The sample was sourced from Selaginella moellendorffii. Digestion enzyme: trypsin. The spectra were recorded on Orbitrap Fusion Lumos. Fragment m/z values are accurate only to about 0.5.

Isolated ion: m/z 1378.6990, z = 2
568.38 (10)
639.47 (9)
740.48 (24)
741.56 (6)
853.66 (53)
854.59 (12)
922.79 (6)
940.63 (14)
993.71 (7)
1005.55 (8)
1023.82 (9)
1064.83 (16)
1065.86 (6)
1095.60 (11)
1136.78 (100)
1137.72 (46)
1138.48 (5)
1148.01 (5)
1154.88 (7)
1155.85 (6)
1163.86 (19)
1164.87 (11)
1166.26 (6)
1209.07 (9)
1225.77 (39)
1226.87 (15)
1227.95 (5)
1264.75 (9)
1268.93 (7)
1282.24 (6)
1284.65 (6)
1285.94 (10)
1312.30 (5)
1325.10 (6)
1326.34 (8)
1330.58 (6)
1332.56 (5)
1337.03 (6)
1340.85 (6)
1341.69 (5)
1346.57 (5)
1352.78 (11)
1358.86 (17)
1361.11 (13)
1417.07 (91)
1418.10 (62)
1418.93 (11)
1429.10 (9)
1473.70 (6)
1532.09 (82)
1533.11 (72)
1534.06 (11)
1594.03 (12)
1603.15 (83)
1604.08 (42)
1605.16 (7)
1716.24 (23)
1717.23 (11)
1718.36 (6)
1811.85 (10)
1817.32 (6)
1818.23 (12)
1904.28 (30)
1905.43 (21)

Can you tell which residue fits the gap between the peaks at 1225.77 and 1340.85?
The residue mass of aspartate (D) is 115.03, which matches the gap of 115.08.

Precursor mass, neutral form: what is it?
First m/z − 1.00728, then × 2: 2755.383 Da.

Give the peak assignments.
639.47 y5+, 993.71 y8+, 1064.83 y9+, 1163.86 y10+, 1417.07 y13+, 1532.09 y14+, 1603.15 y15+, 1716.24 y16+, 1817.32 y17+, 1904.28 y18+, 568.38 b5+, 740.48 b7+, 853.66 b8+, 940.63 b9+, 1154.88 b11+, 1225.77 b12+, 1340.85 b13+, 1594.03 b16+, 922.79 b9-H2O+, 1023.82 b10-H2O+, 1136.78 b11-H2O+, 741.56 b7+ isotope, 854.59 b8+ isotope, 1065.86 y9+ isotope, 1137.72 b11-H2O+ isotope, 1155.85 b11+ isotope, 1164.87 y10+ isotope, 1226.87 b12+ isotope, 1341.69 b13+ isotope, 1418.10 y13+ isotope, 1533.11 y14+ isotope, 1604.08 y15+ isotope, 1717.23 y16+ isotope, 1905.43 y18+ isotope

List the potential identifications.
(pyro)-QLDDLGDISTLADPGVVAQLIEFTDK (99%)

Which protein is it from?
Acetyl-coenzyme A synthetase (SELMODRAFT_165668, D8QVV8), residues 643 to 668.

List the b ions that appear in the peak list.
b5, b7, b8, b9, b11, b12, b13 and b16.

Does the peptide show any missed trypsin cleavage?
No.

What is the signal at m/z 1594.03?
m/z 1594.03 corresponds to b16+, i.e. the first 16 residues (QLDDLGDISTLADPGV), charge 1+.